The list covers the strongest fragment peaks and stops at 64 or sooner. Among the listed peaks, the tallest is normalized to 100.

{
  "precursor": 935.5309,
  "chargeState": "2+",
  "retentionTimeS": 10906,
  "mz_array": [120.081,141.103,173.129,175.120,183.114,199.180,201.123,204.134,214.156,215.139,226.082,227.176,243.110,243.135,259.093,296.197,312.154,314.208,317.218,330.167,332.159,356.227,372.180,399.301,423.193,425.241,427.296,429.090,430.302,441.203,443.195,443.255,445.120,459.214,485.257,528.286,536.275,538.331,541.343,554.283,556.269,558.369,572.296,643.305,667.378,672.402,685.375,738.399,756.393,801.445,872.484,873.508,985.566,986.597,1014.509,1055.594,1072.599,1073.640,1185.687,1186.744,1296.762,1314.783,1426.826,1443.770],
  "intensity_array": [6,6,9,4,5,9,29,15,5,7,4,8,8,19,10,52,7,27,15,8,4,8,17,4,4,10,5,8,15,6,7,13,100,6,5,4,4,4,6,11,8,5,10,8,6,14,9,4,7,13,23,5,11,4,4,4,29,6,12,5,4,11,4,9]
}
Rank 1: unknown
Measured neutral mass: 1869.047 Da

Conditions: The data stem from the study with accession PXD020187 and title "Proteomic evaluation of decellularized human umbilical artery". The sample is from Homo sapiens. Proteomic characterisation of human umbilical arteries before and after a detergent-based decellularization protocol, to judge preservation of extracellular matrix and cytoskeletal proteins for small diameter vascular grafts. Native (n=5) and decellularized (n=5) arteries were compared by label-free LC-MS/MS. Proteolysis: trypsin. Mass spectrometer LTQ, fragmentation HCD.